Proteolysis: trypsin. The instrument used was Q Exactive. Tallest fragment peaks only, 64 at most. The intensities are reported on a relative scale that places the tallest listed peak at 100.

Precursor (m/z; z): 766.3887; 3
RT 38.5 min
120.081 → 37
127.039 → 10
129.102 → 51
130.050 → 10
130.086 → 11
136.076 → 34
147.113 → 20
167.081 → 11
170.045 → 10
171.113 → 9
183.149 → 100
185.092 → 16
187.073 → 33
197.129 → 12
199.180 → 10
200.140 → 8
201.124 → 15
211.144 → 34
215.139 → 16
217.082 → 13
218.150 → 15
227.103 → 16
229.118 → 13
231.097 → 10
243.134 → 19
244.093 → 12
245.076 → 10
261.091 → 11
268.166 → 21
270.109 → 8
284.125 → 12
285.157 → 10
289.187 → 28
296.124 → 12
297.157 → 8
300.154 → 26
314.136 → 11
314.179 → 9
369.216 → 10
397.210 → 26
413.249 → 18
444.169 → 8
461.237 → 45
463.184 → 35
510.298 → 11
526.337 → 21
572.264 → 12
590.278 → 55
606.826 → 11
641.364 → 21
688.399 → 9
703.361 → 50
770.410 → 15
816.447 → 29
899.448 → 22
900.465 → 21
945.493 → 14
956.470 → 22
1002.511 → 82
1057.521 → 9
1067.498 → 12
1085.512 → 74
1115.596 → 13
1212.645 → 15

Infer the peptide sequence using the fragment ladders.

Taking the precursor at m/z 766.3887 with its charge of 3+, we get a neutral mass of 2296.144 Da.

y fragments, read from the C-terminus, starting with one water and one proton (19.018):
y1 147.113: +128.095 = K
y2 218.150: +71.037 = A
y3 289.187: +71.037 = A
y5 461.237: +172.050 = a gap that fits D + G (order open)
y6 590.278: +129.041 = E
y7 703.361: +113.083 = L/I
y8 816.447: +113.086 = L/I
y9 945.493: +129.046 = E
y10 1002.511: +57.018 = G
y11 1115.596: +113.085 = L/I
y12 1212.645: +97.049 = P
Interval from the last y ion to the full peptide (MH+): 1084.51 = a gap (residues unknown)

Here is the b series, read from the N-terminus and starting from a proton (1.007):
b? 314.179: +313.172 = a gap (residues unknown)
b? 413.249: +99.070 = V
b? 526.337: +113.088 = L/I
b? 641.364: +115.027 = D
b? 770.410: +129.046 = E
b? 899.448: +129.038 = E
b? 956.470: +57.022 = G
b? 1085.512: +129.042 = E

Reading, N- to C-terminus: <313.172>VLDEEGEPLGELLE<172.050>AAK (unresolved stretches are given as masses). Read L as L or I.

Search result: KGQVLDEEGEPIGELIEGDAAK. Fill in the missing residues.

The gap of 313.172 is KGQ, calculated 313.175.
The gap of 172.050 is GD, calculated 172.048.
Whole peptide: calculated 2296.143 Da, measured 2296.144.

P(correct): 99%
Matched peaks:
- 129.102: y1-H2O
- 130.086: y1-NH3
- 147.113: y1
- 171.113: internal IG
- 183.149: internal PI-CO
- 187.073: internal EG
- 200.140: y2-H2O
- 201.124: y2-NH3
- 211.144: internal PI
- 215.139: internal EL-CO
- 217.082: internal DE-CO
- 218.150: y2
- 227.103: internal EP
- 229.118: internal LD
- 243.134: internal EL
- 244.093: internal GDA
- 245.076: internal DE
- 268.166: internal PIG
- 284.125: internal GEP
- 285.157: internal GQV
- 289.187: y3
- 297.157: b3-NH3
- 300.154: internal IGE
- 314.179: b3
- 397.210: internal GEPI
- 413.249: b4
- 461.237: y5
- 526.337: b5
- 572.264: y6-H2O
- 590.278: y6
- 606.826: y12(2+)
- 641.364: b6
- 703.361: y7
- 770.410: b7
- 816.447: y8
- 899.448: b8
- 945.493: y9
- 956.470: b9
- 1002.511: y10
- 1057.521: a10
- 1067.498: b10-H2O
- 1085.512: b10
- 1115.596: y11
- 1212.645: y12